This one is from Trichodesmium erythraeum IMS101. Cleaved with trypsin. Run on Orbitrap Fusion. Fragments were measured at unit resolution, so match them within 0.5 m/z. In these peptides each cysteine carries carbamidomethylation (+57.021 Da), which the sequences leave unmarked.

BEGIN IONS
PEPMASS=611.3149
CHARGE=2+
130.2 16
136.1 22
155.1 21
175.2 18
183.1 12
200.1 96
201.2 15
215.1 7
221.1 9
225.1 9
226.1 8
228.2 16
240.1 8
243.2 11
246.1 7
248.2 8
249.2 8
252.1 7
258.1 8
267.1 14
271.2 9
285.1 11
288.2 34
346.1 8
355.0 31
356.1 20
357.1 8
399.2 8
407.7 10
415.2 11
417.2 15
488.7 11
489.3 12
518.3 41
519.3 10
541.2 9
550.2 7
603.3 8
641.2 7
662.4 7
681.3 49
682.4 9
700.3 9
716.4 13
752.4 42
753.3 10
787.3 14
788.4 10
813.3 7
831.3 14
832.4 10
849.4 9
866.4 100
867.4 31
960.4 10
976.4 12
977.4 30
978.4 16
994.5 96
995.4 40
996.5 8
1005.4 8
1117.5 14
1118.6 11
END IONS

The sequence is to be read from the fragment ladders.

Converting the precursor at m/z 611.3149 (2+) to neutral mass gives 1220.615 Da.

Stepping through the y ions from the C-terminus, beginning from water plus a proton (19.018):
y1 175.2: +156.2 = R
y2 288.2: +113.0 = L/I
y3 417.2: +129.0 = E
y4 518.3: +101.1 = T
y5 681.3: +163.0 = Y
y6 752.4: +71.1 = A
y7 866.4: +114.0 = N
y8 994.5: +128.1 = K/Q
Subtract the last y ion from the whole peptide (MH+): 227.1 = a gap, perhaps A + R, or K/Q + V, or L/I + N

Here is the b series, read from the N-terminus and starting from a proton (1.007):
b2 228.2: +227.2 = a gap, perhaps A + R, or K/Q + V, or L/I + N
b ion 541.2: +313.0 = a stretch that the mass alone does not identify

Result: <gap 227.2>(K/Q)NAYTELR, incomplete where a mass is shown. Each L may be isoleucine.

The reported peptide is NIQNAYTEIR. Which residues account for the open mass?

Gap 227.2 -> NI (227.127)
Total: 1220.615 Da calculated, 1220.615 Da from the precursor.

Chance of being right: 0.99
Labelled peaks: 175.2 -> y1; 288.2 -> y2; 417.2 -> y3; 518.3 -> y4; 681.3 -> y5; 752.4 -> y6; 866.4 -> y7; 994.5 -> y8; 228.2 -> b2; 541.2 -> b5; 271.2 -> y2-NH3; 399.2 -> y3-H2O; 849.4 -> y7-NH3; 976.4 -> y8-H2O; 977.4 -> y8-NH3; 787.3 -> b7-H2O; 200.1 -> a2; 603.3 -> precursor-NH3(2+); 136.1 -> immonium Y; 519.3 -> y4 isotope; 682.4 -> y5 isotope; 753.3 -> y6 isotope; 867.4 -> y7 isotope; 978.4 -> y8-NH3 isotope; 995.4 -> y8 isotope